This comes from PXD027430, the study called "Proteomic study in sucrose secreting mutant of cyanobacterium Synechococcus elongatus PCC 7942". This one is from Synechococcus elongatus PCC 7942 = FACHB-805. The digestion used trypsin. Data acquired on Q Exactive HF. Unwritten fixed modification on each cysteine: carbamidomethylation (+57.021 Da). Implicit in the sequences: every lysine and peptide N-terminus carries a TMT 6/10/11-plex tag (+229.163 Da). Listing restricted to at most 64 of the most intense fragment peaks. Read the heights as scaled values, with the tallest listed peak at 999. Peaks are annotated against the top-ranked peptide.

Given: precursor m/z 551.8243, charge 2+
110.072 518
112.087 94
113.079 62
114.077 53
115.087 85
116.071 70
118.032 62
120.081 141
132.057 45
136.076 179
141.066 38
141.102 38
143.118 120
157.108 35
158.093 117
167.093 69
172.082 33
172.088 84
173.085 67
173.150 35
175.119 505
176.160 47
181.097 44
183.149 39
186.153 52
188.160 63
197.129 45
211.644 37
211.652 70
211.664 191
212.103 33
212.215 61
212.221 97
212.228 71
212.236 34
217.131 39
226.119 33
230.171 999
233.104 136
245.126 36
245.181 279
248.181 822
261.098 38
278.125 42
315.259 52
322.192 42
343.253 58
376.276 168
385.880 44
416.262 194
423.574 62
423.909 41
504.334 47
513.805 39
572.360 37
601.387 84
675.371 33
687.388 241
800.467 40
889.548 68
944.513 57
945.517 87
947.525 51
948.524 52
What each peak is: y1 = 175.12, y3 = 416.26, b1 = 343.25, b3 = 572.36, b4 = 687.39, b5 = 800.47, y1-H2O = 157.11, y1-NH3 = 158.09, a1 = 315.26, Imm-R-NH3 = 112.09, whole tag = 230.17
Proposed sequence: LTQDLQR
Confidence: probable
Modified residues: only the fixed ones
Calculated monoisotopic mass: 1101.6345 Da
Intensity explained: 33%
Residues whose order the peaks leave open: T2-Q3